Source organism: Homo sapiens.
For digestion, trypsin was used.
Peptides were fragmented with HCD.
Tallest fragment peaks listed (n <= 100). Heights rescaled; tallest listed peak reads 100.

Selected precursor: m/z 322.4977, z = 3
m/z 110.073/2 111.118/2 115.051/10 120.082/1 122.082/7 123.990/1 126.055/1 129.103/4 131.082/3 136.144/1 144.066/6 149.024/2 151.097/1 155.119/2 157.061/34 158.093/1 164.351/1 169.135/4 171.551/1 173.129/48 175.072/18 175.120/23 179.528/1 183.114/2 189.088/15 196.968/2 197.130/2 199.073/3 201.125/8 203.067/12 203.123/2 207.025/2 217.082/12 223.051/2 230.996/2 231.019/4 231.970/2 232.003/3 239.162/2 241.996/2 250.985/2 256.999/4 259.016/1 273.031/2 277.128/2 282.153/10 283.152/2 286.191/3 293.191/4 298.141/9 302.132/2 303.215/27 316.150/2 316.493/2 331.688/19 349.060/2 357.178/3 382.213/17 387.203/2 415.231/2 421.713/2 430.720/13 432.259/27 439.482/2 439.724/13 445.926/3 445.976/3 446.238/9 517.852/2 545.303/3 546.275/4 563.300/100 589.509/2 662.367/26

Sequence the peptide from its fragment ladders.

From precursor m/z 322.4977 and charge 3+, the neutral mass comes to 964.471 Da.

y ladder, read from the C-terminal end, beginning with water plus a proton (19.018):
y1 175.120: +156.102 = R
y2 303.215: +128.095 = K
y3 432.259: +129.044 = E
y4 563.300: +131.041 = M
y5 662.367: +99.067 = V
Last y -> MH+ (whole peptide): 303.11 = residues not identified by this step

Putting the steps together: [303.11 Da]VMEKR. This is not a full sequence.

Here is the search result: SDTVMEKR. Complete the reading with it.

- SDT: calculated 303.107, observed 303.11
The peptide's calculated mass is 964.465 Da.

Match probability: 99%
Marked peaks:
  563.300 y4
  173.129 internal TV-CO
  432.259 y3
  303.215 y2
  662.367 y5
  175.120 y1
  331.688 y5²⁺
  175.072 a2
  382.213 y6²⁺
  189.088 internal DT-CO
  430.720 y7-H2O²⁺
  439.724 y7²⁺
  217.082 internal DT
  203.067 b2
  282.153 y4²⁺
  298.141 internal DTV-H2O
  201.125 internal TV
  546.275 y4-NH3
  199.073 internal DT-H2O
  286.191 y2-NH3
  415.231 y3-NH3
  316.150 internal DTV
  316.493 parent-H2O³⁺
  183.114 internal TV-H2O
  158.093 y1-NH3